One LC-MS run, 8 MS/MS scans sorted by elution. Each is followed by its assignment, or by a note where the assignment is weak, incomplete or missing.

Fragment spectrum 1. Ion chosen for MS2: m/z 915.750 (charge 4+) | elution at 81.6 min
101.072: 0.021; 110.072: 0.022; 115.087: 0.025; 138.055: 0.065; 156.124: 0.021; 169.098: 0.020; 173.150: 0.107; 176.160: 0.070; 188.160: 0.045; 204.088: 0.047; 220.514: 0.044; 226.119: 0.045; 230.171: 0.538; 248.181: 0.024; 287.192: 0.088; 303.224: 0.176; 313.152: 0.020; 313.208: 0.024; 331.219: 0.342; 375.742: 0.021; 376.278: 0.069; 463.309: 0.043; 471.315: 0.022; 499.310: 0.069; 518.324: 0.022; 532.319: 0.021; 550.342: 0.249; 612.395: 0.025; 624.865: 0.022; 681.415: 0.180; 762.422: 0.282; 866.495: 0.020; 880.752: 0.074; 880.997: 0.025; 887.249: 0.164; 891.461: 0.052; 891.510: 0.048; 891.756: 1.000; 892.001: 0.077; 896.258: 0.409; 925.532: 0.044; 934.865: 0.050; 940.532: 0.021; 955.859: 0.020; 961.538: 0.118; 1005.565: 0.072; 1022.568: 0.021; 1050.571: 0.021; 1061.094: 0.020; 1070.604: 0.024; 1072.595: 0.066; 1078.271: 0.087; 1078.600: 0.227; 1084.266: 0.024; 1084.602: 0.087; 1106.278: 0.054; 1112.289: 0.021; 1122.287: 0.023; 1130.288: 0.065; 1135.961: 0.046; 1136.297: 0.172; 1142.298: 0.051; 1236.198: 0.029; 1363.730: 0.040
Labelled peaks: 376.278 = y1 +K[TMT6plex] | 463.309 = y2 +S | 550.342 = y3 +S | 762.422 = y5 +PD | 891.461 = y6 +E | 624.865 = y7^2+ +K[TMT6plex] | 681.415 = y8^2+ +L | 331.219 = b1 +[TMT6plex]-T | 499.310 = b3 +PA | 612.395 = b4 +L | 1050.571 = b18-H3PO4^2+ | 303.224 = a1 | 471.315 = a3 | 313.152 = internal-PQS | 101.072 = Q immonium | 230.171 = whole tag
Putative peptide: [TMT6plex]-TPALS[Phospho]PQRPLTTQQPQSGTLK[TMT6plex]EPDSSK[TMT6plex] (medium, 75%); alternatively [TMT6plex]-TPALSPQRPLTTQQPQS[Phospho]GTLK[TMT6plex]EPDSSK[TMT6plex] (very low, 5%)

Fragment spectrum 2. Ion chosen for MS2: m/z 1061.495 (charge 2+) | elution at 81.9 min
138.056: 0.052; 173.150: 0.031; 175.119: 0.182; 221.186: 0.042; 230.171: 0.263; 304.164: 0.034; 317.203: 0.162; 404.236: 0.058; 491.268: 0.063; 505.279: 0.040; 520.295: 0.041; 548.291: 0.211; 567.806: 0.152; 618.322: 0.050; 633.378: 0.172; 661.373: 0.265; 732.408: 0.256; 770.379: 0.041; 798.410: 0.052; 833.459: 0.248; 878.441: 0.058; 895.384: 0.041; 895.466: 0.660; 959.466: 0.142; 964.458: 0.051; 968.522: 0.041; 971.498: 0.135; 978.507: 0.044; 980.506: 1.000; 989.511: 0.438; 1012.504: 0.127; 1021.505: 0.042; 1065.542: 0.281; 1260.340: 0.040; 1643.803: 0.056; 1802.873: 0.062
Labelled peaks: 175.119 = y1 +R | 304.164 = y2 +E | 618.322 = y6 | 959.466 = y9 +PPM[Oxidation] | 317.203 = b1 +[TMT6plex]-S | 404.236 = b2 +S | 491.268 = b3 +S | 548.291 = b4 +G | 661.373 = b5 +L | 732.408 = b6 +A | 833.459 = b7 +T | 798.410 = y8-CH4SO | 895.466 = y9-CH4SO | 978.507 = b8-H2O | 1065.542 = b9-H3PO4 | 520.295 = a4 | 633.378 = a5 | 1012.504 = prec-H3PO4^2+ | 230.171 = whole tag
Putative peptide: [TMT6plex]-SSSGLATYS[Phospho]PPM[Oxidation]GAVSER (high, 99%)
Formula: C83[13C]4H142N22[15N]O34PS; Bonds covered: 11 of 17; Taxon: Mus musculus; Stretches of unproven order: Y8-S9, P10-M12, G13-S16

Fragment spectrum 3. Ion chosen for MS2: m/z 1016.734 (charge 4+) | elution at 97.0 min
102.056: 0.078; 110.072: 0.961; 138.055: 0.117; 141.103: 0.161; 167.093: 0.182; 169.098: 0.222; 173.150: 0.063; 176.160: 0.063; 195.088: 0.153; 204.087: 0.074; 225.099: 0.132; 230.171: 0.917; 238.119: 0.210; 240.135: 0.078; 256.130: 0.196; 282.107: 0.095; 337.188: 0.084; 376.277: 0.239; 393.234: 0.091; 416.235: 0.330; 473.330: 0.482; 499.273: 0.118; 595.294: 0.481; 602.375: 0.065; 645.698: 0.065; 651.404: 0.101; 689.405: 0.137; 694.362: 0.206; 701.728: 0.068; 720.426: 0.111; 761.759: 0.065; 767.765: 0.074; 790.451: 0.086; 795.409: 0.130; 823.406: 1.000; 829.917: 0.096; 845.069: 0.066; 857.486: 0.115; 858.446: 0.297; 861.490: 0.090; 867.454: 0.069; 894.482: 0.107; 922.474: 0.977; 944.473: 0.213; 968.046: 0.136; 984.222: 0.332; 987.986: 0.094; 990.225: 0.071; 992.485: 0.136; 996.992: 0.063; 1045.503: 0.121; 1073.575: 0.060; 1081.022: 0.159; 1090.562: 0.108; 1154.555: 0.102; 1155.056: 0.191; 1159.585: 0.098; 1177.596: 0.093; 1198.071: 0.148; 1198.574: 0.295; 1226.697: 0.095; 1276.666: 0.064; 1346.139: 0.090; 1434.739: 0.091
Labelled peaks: 376.277 = y1 +K[TMT6plex] | 651.404 = y3 +FQ | 393.234 = b1 +[TMT6plex]-Y | 595.294 = b3 +SD | 694.362 = b4 +V | 823.406 = b5 +E | 922.474 = b6 +V | 1090.562 = b8 +PA | 1177.596 = b9 +S | 1276.666 = b10 +V | 1434.739 = b12 +TG | 829.917 = b14^2+ +HS | 720.426 = y4-H3PO4 | 857.486 = y5-H3PO4 | 858.446 = y13-H3PO4^2+ | 944.473 = y15-H3PO4^2+ | 1045.503 = y17-H3PO4^2+ | 1081.022 = y18-H3PO4^2+ | 1154.555 = y19-H3PO4^2+ | 1159.585 = b9-H2O | 795.409 = a5 | 894.482 = a6 | 141.103 = internal-PA-CO | 167.093 = internal-GH-CO | 169.098 = internal-PA | 195.088 = internal-GH | 225.099 = internal-HS | 238.119 = internal-PAS-H2O | 256.130 = internal-PAS | 102.056 = E immonium | 110.072 = H immonium | 230.171 = whole tag | 1155.056 = y19-H3PO4^2+ isotope
Putative peptide: [TMT6plex]-YSDVEVPASVTGHSFASDGDSGTC[Carbamidomethyl]SPLRHS[Phospho]FQK[TMT6plex] (medium, 80%); alternatively [TMT6plex]-YSDVEVPASVTGHSFASDGDS[Phospho]GTC[Carbamidomethyl]SPLRHSFQK[TMT6plex] (very low, 5%); alternatively [TMT6plex]-YSDVEVPASVTGHSFASDGDSGTC[Carbamidomethyl]S[Phospho]PLRHSFQK[TMT6plex] (very low, 5%)
Taxon: Mus musculus

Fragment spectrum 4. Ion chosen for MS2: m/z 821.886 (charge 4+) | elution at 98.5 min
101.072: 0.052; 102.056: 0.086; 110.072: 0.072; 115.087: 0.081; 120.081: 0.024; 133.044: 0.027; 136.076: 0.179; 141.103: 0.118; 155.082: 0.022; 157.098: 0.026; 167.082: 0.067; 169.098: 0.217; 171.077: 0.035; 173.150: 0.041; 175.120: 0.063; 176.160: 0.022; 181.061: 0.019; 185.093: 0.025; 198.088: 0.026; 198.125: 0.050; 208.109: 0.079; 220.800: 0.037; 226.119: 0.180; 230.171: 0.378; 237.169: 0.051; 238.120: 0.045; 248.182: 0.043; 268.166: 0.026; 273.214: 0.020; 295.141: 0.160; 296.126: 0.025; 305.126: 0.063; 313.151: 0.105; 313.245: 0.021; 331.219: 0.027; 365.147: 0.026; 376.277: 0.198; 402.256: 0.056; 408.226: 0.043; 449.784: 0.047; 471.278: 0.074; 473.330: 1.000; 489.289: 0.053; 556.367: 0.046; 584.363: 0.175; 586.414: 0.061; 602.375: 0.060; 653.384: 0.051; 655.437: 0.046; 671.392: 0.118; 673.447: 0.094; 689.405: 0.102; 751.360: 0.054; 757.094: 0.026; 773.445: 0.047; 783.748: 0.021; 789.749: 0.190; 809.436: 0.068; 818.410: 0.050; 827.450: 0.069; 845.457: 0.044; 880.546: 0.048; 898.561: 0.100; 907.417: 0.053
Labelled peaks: 376.277 = y1 +K[TMT6plex] | 473.330 = y2 +P | 237.169 = y2^2+ | 586.414 = y3 +L | 673.447 = y4 +S | 898.561 = y6 +PQ | 449.784 = y6^2+ | 331.219 = b1 +[TMT6plex]-T | 402.256 = b2 +A | 489.289 = b3 +S | 602.375 = b4 +I | 689.405 = b5 +S | 655.437 = y4-H2O | 880.546 = y6-H2O | 471.278 = b3-H2O | 584.363 = b4-H2O | 671.392 = b5-H2O | 845.457 = b7-H3PO4 | 141.103 = internal-PA-CO | 157.098 = internal-VG | 167.082 = internal-PS-H2O | 169.098 = internal-PA | 185.093 = internal-PS | 198.125 = internal-PQ-CO | 226.119 = internal-PQ | 268.166 = internal-PAV | 295.141 = internal-PQS-H2O | 313.151 = internal-PQS | 365.147 = internal-GSYG | 101.072 = Q immonium | 102.056 = E immonium | 133.044 = C(cam) immonium | 136.076 = Y immonium | 230.171 = whole tag
Putative peptide: [TMT6plex]-TASISSS[Phospho]PSEGT[Phospho]PAVGSYGC[Carbamidomethyl]TPQSLPK[TMT6plex] (very low, 25%); alternatively [TMT6plex]-TASISSS[Phospho]PSEGTPAVGSYGC[Carbamidomethyl]T[Phospho]PQSLPK[TMT6plex] (very low, 15%); alternatively [TMT6plex]-TASISS[Phospho]SPSEGT[Phospho]PAVGSYGC[Carbamidomethyl]TPQSLPK[TMT6plex] (very low, 10%); alternatively [TMT6plex]-TASISS[Phospho]SPSEGTPAVGSYGC[Carbamidomethyl]T[Phospho]PQSLPK[TMT6plex] (very low, 5%)

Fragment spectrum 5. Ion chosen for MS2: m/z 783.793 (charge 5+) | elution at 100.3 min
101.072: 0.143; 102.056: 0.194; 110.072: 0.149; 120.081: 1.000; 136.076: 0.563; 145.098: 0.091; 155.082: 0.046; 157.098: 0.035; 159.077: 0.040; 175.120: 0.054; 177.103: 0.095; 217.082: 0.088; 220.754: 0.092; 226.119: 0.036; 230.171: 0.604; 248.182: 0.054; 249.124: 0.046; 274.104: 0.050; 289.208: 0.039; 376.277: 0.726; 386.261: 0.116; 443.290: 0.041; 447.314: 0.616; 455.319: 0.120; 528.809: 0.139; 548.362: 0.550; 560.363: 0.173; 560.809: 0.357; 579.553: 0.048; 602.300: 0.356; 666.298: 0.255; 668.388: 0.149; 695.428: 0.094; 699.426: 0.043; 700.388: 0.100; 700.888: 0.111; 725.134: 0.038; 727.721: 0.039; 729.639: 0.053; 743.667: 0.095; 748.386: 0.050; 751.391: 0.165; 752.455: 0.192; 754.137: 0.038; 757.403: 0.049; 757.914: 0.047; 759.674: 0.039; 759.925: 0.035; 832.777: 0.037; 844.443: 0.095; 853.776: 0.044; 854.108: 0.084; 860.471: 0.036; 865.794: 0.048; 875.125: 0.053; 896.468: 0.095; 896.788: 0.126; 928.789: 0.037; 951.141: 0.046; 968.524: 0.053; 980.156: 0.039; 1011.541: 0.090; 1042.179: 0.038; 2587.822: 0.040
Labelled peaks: 376.277 = y1 +K[TMT6plex] | 447.314 = y2 +A | 548.362 = y3 +T | 695.428 = y4 +F | 752.455 = y5 +G | 968.524 = y7 +SE | 666.298 = b4 | 560.809 = b6^2+ +PK[TMT6plex] | 928.789 = b21^3+ | 602.300 = b4-CH4SO | 700.388 = b9-H3PO4^2+ | 289.208 = a1 | 217.082 = internal-ES | 249.124 = internal-FT | 274.104 = internal-SEG | 455.319 = internal-PK[TMT6plex] | 101.072 = Q immonium | 102.056 = E immonium | 120.081 = F immonium | 136.076 = Y immonium | 230.171 = whole tag | 700.888 = b9-H3PO4^2+ isotope
Putative peptide: [TMT6plex]-SM[Oxidation]SDPK[TMT6plex]PLS[Phospho]PTADESSRAPFQYSEGFTAK[TMT6plex] (medium, 75%); alternatively [TMT6plex]-SM[Oxidation]SDPK[TMT6plex]PLSPTADESSRAPFQY[Phospho]SEGFTAK[TMT6plex] (very low, 5%)
Taxon: Mus musculus

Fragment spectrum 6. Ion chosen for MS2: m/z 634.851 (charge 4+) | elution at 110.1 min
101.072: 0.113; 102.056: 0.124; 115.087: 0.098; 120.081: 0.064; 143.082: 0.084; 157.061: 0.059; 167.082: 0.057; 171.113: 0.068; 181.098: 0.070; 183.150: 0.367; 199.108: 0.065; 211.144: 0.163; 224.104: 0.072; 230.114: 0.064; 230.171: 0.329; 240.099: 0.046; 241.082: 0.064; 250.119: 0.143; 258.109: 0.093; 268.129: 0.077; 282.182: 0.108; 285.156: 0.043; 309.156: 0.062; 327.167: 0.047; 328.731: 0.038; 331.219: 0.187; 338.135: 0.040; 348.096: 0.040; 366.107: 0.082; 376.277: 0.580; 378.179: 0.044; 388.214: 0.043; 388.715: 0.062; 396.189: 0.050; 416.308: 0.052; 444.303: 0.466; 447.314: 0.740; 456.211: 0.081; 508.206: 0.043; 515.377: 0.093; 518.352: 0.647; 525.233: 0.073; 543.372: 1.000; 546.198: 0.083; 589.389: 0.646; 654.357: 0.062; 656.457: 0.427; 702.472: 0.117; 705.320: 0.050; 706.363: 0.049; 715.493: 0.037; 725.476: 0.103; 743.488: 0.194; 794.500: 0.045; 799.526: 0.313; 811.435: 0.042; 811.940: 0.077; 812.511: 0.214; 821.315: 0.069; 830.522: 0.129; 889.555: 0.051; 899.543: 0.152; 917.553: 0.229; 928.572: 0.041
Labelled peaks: 376.277 = y1 +K[TMT6plex] | 447.314 = y2 +A | 518.352 = y3 +A | 589.389 = y4 +A | 702.472 = y5 +L | 799.526 = y6 +P | 928.572 = y7 +E | 331.219 = b1 +[TMT6plex]-T | 444.303 = b2 +L | 543.372 = b3 +V | 656.457 = b4 +L | 743.488 = b5 +S | 830.522 = b6 +S | 917.553 = b7 +S | 725.476 = b5-H2O | 812.511 = b6-H2O | 899.543 = b7-H2O | 416.308 = a2 | 515.377 = a3 | 715.493 = a5 | 889.555 = a7 | 115.087 = internal-AA-CO | 143.082 = internal-AA | 171.113 = internal-PT-CO | 181.098 = internal-PT-H2O | 183.150 = internal-PL-CO | 199.108 = internal-PT | 211.144 = internal-PL | 230.114 = internal-TQ | 240.099 = internal-QE-H2O | 258.109 = internal-QE | 282.182 = internal-PLA | 309.156 = internal-PTQ-H2O | 327.167 = internal-PTQ | 348.096 = internal-PTS[Phospho]-H2O | 366.107 = internal-PTS[Phospho] | 456.211 = internal-PTQE | 101.072 = Q immonium | 102.056 = E immonium | 230.171 = whole tag
Putative peptide: [TMT6plex]-TLVLSSSPTS[Phospho]PTQEPLAAAK[TMT6plex] (medium, 75%); alternatively [TMT6plex]-TLVLSSSPT[Phospho]SPTQEPLAAAK[TMT6plex] (very low, 10%); alternatively [TMT6plex]-TLVLSSSPTSPT[Phospho]QEPLAAAK[TMT6plex] (very low, 10%)
Taxon: Mus musculus

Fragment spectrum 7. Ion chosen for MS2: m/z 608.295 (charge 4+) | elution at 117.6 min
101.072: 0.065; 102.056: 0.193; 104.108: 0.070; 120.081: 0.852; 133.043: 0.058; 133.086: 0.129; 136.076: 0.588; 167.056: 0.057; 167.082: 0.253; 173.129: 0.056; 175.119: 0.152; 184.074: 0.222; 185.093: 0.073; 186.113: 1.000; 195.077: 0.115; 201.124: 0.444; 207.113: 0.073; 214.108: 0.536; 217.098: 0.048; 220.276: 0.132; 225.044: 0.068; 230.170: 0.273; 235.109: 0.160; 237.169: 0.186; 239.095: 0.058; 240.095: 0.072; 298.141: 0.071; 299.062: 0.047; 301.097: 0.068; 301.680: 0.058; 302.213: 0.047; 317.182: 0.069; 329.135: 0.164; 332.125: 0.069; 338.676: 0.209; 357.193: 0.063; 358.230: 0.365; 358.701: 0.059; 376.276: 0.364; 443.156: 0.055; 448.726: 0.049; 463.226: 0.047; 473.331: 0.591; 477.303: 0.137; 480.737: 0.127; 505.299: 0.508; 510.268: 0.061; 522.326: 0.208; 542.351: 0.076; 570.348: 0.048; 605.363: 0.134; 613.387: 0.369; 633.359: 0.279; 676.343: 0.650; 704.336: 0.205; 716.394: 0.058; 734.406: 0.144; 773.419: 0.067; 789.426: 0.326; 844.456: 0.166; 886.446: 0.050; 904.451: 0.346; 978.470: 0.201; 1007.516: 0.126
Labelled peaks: 376.276 = y1 +K[TMT6plex] | 473.331 = y2 +P | 237.169 = y2^2+ | 358.230 = b2 +[TMT6plex]-AG | 505.299 = b3 +F | 633.359 = b4 +Q | 734.406 = b5 +T | 978.470 = b7 +ED | 542.351 = y3-H3PO4 | 613.387 = y4-H3PO4 | 773.419 = y5-H3PO4 | 844.456 = y6-H3PO4 | 1007.516 = y7-H3PO4 | 716.394 = b5-H2O | 477.303 = a3 | 605.363 = a4 | 173.129 = internal-SL-CO | 201.124 = internal-SL | 207.113 = internal-FS-CO | 217.098 = internal-FS-H2O | 235.109 = internal-FS | 101.072 = Q immonium | 102.056 = E immonium | 120.081 = F immonium | 133.043 = C(cam) immonium | 136.076 = Y immonium | 230.170 = whole tag
Putative peptide: [TMT6plex]-AGFQTEDFSLYAC[Carbamidomethyl]AS[Phospho]PK[TMT6plex] (high, 99%)
Formula: C100[13C]8H163N22[15N]2O35PS; Bonds covered: 7 of 16; Taxon: Mus musculus; Stretches of unproven order: A1-G2, E6-D7, F8-S15

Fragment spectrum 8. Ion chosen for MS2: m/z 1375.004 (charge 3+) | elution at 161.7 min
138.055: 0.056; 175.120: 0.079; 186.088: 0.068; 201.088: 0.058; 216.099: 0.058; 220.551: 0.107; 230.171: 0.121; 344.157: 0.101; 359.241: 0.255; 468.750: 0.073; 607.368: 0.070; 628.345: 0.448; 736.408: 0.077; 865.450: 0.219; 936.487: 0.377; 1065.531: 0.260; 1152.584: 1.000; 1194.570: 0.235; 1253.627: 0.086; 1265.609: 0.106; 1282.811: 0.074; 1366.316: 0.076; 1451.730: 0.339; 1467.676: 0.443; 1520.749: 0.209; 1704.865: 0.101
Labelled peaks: 175.120 = y1 +R | 359.241 = y3 +AL | 628.345 = y6 +PGD | 1152.584 = y11 | 1253.627 = y12 +T | 1451.730 = y14 +PT | 607.368 = b3 +[TMT6plex]-TLY | 736.408 = b4 +E | 865.450 = b5 +E | 936.487 = b6 +A | 1065.531 = b7 +E | 1194.570 = b8 +E | 1265.609 = b9 +A | 1467.676 = b11 +SD | 1520.749 = y15-H3PO4 | 1704.865 = y17-H3PO4 | 186.088 = internal-AN | 201.088 = internal-EA | 216.099 = internal-SQ | 344.157 = internal-SQQ | 230.171 = whole tag
Putative peptide: [TMT6plex]-TLYEEAEEASDISQQVANLAIS[Phospho]PTTPGPSWPGDALR (fairly high, 90%)
Formula: C174[13C]4H278N44[15N]O65P; Bonds covered: 14 of 35; Taxon: Mus musculus; Stretches of unproven order: T1-Y3, S10-D11, I12-S22, P23-T24, P26-W30, P31-D33, A34-L35

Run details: The sample comes from Mus musculus. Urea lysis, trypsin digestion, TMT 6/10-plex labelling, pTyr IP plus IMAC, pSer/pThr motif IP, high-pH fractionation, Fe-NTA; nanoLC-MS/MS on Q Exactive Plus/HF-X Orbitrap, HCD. The sample: method: TMT labelled, phosphopeptide enrichment, LC-MS/MS. Digestion protease: trypsin. Fragmentation = HCD.